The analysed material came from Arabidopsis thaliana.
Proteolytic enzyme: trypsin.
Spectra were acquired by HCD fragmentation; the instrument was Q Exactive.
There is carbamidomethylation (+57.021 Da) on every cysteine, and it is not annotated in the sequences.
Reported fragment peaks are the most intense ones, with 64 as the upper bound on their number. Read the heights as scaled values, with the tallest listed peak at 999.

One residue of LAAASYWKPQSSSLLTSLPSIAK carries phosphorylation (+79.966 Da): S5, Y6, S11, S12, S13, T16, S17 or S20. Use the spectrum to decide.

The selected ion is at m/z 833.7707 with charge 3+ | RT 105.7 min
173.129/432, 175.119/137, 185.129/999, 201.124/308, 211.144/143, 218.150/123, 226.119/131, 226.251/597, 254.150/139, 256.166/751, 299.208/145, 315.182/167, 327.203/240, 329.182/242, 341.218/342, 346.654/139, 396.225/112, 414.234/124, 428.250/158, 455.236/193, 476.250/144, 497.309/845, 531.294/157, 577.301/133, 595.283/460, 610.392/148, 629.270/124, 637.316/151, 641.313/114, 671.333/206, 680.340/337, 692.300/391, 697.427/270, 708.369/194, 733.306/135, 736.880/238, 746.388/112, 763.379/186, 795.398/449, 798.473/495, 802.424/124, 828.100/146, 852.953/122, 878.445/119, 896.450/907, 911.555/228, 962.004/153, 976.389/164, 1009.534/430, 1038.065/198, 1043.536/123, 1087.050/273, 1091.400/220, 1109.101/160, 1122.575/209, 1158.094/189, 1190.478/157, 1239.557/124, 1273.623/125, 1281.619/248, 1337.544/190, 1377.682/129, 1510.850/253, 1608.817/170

The answer is S20, corresponding to LAAASYWKPQSSSLLTSLPS(+79.97)IAK. The signal assigned to y5+ at 595.283 and y6+ at 708.369 is compatible with S20 and not with S17. Checked against y5+ at 595.283, y6+ at 708.369 and y7+ at 795.398: S20 fits, no fit for T16. Looking at y5+ at 595.283, y7+ at 795.398 and y8+ at 896.450, the match is with S20, not with S13.

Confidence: near certain
Peak labels:
218.150  y2+
595.283  y5+
708.369  y6+
795.398  y7+
896.450  y8+
1009.534  y9+
1608.817  y15+
962.004  y17++
1043.536  y18++
1087.050  y19++
1122.575  y20++
1158.094  y21++
185.129  b2+
256.166  b3+
327.203  b4+
414.234  b5+
577.301  b6+
763.379  b7+
1377.682  b13+
802.424  b15++
852.953  b16++
201.124  y2-NH3+
497.309  y5-H3PO4+
610.392  y6-H3PO4+
697.427  y7-H3PO4+
798.473  y8-H3PO4+
878.445  y8-H2O+
911.555  y9-H3PO4+
1510.850  y15-H3PO4+
1038.065  y19-H3PO4++
1109.101  y21-H3PO4++
396.225  b5-H2O+
1273.623  b12-NH3+
637.316  b12-NH3++
680.340  b13-H2O++
736.880  b14-H2O++
299.208  a4+
828.100  precursor-NH3+++
211.144  int. LP
226.119  int. PQ
315.182  int. WK